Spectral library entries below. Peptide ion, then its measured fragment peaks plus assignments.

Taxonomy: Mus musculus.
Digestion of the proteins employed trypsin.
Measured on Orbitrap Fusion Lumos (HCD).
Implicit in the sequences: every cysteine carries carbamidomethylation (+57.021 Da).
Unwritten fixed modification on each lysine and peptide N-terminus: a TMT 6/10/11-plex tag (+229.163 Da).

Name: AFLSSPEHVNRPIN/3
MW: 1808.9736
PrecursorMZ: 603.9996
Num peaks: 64
120.081 10 Imm-F
133.061 8 y1
178.200 15
183.149 13 int PI-CO
199.108 10 int PE-CO
209.140 13 int HV-CO
211.144 8 int PI
227.103 11 int PE
230.170 33 intact tag
237.134 13 int HV
254.125 12
267.109 9 int EH
271.151 9 int NR
273.212 11 a1
301.207 37 b1
315.694 7
343.198 12 y3
364.162 10 int PEH
370.220 12 int VNR
376.276 15
416.725 9 y7-NH3^2
417.227 11
420.281 15 a2
425.238 17 y7^2
425.740 21
429.266 7
448.276 100 b2
499.299 12 y4
533.365 14 a3
538.788 8
549.793 11 b8^2
550.295 14 b8^2 isotope
557.325 11
561.360 76 b3
596.316 27 y5-NH3
598.659 7
613.342 66 y5
620.397 11 a4
630.382 48 b4-H2O
648.392 84 b4
671.368 37
689.420 13
695.384 32 y6-NH3
707.429 33 a5
712.410 81 y6
717.414 60 b5-H2O
726.388 11
727.430 12
735.425 89 b5
784.452 13
825.972 7
832.443 21 y7-NH3
849.469 39 y7
850.472 43
895.520 9
933.525 26 a7
961.518 64 b7
962.521 67 b7 isotope
978.512 18 y8
979.515 21 y8 isotope
1058.539 9 y9-NH3
1059.541 14
1075.564 17 y9
1076.568 25
Estimated probability: 0.99

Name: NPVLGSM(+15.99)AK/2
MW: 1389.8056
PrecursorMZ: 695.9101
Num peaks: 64
175.119 3
176.160 3
178.204 20
181.097 2
197.129 3
199.108 2
226.082 3
229.167 2
230.170 40 intact tag
244.093 3
316.218 15 a1
344.213 39 b1
355.125 2
375.291 2
376.276 19 y1
401.307 2
426.162 2
433.297 4
441.266 7 b2
447.313 8 y2
473.328 13
504.334 12
512.339 12 a3
530.350 4 y3-CH4SO
532.363 2
540.334 16 b3
601.387 3
617.382 6 y4-CH4SO
625.423 3 a4
635.375 7
647.392 3
653.418 9 b4
655.397 9
663.911 100 precursor-CH4SO^2
672.423 3
674.403 24 y5-CH4SO
688.398 3
706.411 9
710.438 5 b5
727.465 2
738.401 4 y5
744.465 2
769.476 6 a6
787.487 19 y6-CH4SO
797.472 5 b6
819.496 5
825.481 3
829.490 2
851.483 3 y6
880.507 2 b7-CH4SO
886.557 4 y7-CH4SO
890.535 2
906.491 2
951.543 3 b8-CH4SO
983.607 39 y8-CH4SO
1047.605 6 y8
1097.650 8
1154.675 2
1161.644 2
1168.686 14
1171.697 12
1172.693 13
1232.687 2
1236.693 2
Estimated probability: 0.99